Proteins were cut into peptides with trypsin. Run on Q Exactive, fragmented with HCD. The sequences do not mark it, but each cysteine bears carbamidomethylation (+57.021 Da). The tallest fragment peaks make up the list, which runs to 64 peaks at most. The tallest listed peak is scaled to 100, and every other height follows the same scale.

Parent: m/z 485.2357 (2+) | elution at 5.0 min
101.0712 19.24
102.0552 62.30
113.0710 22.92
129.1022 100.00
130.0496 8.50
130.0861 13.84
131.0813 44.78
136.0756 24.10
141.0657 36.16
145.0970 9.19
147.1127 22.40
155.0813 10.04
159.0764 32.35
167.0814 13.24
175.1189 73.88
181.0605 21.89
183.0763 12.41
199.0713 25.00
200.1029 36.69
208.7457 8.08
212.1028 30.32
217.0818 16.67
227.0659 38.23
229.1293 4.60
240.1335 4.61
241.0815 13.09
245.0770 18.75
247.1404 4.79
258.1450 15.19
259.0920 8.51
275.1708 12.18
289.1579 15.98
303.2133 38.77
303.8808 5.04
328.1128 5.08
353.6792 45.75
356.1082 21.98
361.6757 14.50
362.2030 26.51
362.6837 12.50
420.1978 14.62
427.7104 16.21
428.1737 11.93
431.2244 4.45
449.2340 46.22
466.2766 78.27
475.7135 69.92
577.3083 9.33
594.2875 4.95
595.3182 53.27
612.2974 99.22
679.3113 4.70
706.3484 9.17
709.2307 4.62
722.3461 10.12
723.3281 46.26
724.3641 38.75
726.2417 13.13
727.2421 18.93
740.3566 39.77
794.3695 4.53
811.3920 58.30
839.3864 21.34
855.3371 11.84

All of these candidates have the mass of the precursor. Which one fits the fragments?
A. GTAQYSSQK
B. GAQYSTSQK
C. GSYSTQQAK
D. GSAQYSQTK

Answer: A (GTAQYSSQK). Matches (b and y ions) = 8 for A, 3 for B, 1 for C and 1 for D.

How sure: 99%
Fragment annotation: 129.10 -> y1-H2O+; 612.30 -> y5+; 811.39 -> y7+; 723.33 -> y6-NH3+; 449.23 -> y4+; 131.08 -> a2+; 740.36 -> y6+; 141.07 -> b2-H2O+; 159.08 -> b2+; 212.10 -> b3-H2O+; 362.20 -> y3+; 136.08 -> immonium Y; 147.11 -> y1+; 101.07 -> immonium Q; 258.15 -> y2-NH3+; 361.68 -> y6-H2O++; 130.09 -> y1-NH3+; 275.17 -> y2+; 722.35 -> y6-H2O+; 594.29 -> y5-H2O+; 794.37 -> y7-NH3+; 431.22 -> y4-H2O+
Likely also present: EDEEYKR, 2+, precursor 484.72. Ions: 175.12 -> y1+; 245.08 -> b2+; 303.21 -> y2+; 466.28 -> y3+; 595.32 -> y4+; 724.36 -> y5+; 839.39 -> y6+